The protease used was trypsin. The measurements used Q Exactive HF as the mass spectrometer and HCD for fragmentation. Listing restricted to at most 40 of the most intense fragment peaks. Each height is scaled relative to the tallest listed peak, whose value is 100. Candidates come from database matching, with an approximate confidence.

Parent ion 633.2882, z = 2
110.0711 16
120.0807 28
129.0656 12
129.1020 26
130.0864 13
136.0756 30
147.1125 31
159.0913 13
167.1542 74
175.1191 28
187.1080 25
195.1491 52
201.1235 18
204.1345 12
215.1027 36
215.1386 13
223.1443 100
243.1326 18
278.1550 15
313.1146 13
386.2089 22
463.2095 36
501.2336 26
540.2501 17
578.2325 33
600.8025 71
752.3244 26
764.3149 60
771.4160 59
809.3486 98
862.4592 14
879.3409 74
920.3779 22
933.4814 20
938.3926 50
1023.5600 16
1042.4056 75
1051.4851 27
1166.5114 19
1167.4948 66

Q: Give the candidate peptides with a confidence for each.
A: VDIEGPDFDMK
Estimated confidence: confident

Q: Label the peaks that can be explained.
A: F immonium = 120.0807; y1-H2O = 129.1020; y1-NH3 = 130.0864; y1 = 147.1125; a2 = 187.1080; b2 = 215.1027; y2 = 278.1550; y4 = 540.2501; y6 = 752.3244; y7 = 809.3486; y8-H2O = 920.3779; y8 = 938.3926; y9 = 1051.4851; y10 = 1166.5114

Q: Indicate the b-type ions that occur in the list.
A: b2.

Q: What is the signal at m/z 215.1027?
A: The identity of the m/z 215.1027 peak is b2: the first 2 residues (VD), charge 1+.

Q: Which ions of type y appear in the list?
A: y1, y2, y4, y6, y7, y8, y9 and y10.

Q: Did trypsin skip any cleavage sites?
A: No site was missed.